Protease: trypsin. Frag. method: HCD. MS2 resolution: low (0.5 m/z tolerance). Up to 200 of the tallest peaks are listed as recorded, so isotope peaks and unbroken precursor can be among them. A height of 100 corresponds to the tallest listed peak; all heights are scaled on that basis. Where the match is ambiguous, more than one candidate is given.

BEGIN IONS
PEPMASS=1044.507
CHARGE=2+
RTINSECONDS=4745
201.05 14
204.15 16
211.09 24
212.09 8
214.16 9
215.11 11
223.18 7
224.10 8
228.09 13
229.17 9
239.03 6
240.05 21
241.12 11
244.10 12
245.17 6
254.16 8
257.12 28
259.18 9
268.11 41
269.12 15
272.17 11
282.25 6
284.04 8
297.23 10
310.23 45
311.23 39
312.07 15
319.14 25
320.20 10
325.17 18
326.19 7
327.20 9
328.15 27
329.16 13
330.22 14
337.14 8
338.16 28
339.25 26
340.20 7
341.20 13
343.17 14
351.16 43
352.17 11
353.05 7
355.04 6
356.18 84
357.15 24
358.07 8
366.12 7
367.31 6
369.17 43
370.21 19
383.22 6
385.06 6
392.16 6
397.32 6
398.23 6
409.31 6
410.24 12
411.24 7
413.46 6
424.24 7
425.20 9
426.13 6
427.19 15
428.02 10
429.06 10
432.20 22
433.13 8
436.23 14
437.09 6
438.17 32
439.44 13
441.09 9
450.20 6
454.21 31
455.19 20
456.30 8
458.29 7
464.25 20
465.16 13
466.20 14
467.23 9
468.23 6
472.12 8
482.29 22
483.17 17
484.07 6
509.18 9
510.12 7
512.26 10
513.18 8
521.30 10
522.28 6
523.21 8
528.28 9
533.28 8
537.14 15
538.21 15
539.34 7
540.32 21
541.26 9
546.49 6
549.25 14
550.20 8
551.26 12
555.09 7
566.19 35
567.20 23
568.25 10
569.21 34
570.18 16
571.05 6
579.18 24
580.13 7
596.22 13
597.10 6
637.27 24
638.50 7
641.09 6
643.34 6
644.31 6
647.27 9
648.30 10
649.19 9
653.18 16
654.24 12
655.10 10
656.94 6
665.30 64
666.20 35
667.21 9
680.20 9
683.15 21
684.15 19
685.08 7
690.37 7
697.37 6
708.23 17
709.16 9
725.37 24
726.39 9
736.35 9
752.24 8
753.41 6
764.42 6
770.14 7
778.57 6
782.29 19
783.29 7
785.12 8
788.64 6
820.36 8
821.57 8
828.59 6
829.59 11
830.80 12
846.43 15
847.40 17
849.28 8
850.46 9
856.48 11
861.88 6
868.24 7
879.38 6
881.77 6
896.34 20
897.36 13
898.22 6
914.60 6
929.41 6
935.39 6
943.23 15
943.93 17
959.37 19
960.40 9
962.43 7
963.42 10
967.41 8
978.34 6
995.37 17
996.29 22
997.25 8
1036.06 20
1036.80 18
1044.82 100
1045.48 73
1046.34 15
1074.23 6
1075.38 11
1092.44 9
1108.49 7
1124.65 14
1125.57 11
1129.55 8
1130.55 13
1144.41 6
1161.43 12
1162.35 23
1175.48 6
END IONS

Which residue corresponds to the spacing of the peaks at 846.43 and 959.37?
The gap comes to 112.94. The residue that fits is leucine or isoleucine (L/I), residue mass 113.08.

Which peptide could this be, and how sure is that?
PGITLNEMASDIYNHIDGK, firm

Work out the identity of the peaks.
665.30 y6-18, 369.17 b4, 351.16 b4-18, 268.11 b3, 666.20 y6-18 M+1, 569.21 y5, 319.14 y3, 725.37 b7, 482.29 b5, 432.20 y4, 240.05 a3, 464.25 b5-18, 959.37 y8, 570.18 y5 M+1, 204.15 y2, 846.43 y7, 596.22 b6, 341.20 a4, 551.26 y5-18, 1161.43 y10, 856.48 b8, 352.17 b4-18 M+1, 960.40 y8 M+1, 726.39 b7 M+1, 1129.55 b11, 433.13 y4 M+1, 597.10 b6 M+1, 1144.41 y10-17, 697.37 a7